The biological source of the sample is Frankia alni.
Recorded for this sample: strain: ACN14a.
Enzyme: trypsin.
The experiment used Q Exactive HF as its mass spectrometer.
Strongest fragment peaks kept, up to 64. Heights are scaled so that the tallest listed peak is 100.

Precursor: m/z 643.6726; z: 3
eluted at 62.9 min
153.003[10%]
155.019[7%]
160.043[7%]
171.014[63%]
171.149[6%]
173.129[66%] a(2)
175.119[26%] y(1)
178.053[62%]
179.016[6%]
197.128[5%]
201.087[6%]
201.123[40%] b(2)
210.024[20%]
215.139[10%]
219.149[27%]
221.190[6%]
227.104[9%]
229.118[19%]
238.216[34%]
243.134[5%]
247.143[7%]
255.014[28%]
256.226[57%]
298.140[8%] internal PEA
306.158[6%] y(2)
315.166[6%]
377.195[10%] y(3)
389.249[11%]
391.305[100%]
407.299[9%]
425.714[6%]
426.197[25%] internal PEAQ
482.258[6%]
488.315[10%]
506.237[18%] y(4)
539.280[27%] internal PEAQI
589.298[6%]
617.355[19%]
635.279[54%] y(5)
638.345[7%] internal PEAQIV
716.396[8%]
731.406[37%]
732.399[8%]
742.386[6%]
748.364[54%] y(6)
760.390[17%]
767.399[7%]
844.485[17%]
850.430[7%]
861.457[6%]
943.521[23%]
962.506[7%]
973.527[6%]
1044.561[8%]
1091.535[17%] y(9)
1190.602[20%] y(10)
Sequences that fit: {"TVPEAQIVETLIEEAMR": "99%"}
Mods: none
Chemical formula: C83H141N21O29S
Error: +1.8 ppm
Share of listed intensity explained: 34%
Cleavages seen: 9 of 16
Observed mass: 1927.996 Da